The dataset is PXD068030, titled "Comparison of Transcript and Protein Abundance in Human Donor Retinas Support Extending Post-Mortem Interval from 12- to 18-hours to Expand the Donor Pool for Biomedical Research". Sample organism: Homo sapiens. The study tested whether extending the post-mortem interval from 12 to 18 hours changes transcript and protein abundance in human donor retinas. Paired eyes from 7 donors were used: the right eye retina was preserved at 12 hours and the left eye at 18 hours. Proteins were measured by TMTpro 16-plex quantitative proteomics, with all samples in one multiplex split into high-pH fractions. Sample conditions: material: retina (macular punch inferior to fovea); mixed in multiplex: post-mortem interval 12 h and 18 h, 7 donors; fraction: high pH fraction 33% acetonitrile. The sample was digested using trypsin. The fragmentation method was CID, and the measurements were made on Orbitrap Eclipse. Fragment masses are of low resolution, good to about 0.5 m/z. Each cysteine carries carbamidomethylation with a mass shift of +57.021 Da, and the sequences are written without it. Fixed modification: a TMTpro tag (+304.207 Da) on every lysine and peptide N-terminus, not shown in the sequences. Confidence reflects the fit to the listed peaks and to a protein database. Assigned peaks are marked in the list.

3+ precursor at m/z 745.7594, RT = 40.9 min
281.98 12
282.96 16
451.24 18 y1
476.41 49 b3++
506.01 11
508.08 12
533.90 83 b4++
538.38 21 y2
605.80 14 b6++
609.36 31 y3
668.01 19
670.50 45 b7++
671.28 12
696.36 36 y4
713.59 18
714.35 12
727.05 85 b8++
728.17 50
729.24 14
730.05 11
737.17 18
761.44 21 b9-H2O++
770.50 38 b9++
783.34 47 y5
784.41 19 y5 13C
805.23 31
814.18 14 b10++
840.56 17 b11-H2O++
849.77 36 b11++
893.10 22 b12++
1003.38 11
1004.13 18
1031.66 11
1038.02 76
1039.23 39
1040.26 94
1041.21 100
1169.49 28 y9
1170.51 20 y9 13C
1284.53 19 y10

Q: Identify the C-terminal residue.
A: K (lysine).

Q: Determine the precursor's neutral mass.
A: 2234.256 Da, from (m/z − 1.00728) × 3.

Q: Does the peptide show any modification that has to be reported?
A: No reportable modification.

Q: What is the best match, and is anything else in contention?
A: KVDDGSELSSASK
Estimated confidence: 99%

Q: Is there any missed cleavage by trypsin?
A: Yes, 1; the enzyme did not cut after K1.